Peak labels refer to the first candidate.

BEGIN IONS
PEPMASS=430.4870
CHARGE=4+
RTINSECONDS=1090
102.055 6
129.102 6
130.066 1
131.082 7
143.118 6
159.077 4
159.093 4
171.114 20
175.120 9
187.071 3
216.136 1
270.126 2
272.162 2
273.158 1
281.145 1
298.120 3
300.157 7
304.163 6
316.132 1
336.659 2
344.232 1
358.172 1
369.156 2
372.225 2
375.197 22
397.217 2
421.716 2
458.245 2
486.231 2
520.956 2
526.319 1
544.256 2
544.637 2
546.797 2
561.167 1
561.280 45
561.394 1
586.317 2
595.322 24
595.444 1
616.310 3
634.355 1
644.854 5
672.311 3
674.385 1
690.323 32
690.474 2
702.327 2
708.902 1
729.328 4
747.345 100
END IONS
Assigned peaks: 175.12 y1, 674.39 y6, 546.80 y9++, 595.32 y10++, 397.22 y10+++, 644.85 y11++, 708.90 y12++, 520.96 y14+++, 544.64 y15+++, 159.08 b2, 616.31 b12++, 586.32 y10-H2O++, 131.08 a2, 102.06 E immonium
Proposed sequence: SAGSKVPFRDGELTVR (99%)
Formula: C74H123N23O24
Explained intensity: 19%
Backbone bonds with an ion: 9 of 15
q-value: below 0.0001
Organism: Nitratidesulfovibrio vulgaris
Order not fixed by the main ion series: G3-S4, F8-D10, G11-E12, L13-V15
Likely also present: LGEWAER/2 at m/z 430.72, with 171.11 b2, 300.16 b3, 304.16 y2, 375.20 y3, 561.28 y4, 690.32 y5, 747.35 y6

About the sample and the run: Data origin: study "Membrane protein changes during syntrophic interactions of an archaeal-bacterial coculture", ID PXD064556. Species in the dataset: Nitratidesulfovibrio vulgaris str. Hildenborough and Methanococcus maripaludis S2. Conditions of this sample: material: whole cells; medium: CCMA medium, anaerobic, 37 °C; time: stationary phase. Proteins were proteolysed with trypsin. MS instrument: Orbitrap Exploris 480 | fragmentation: HCD.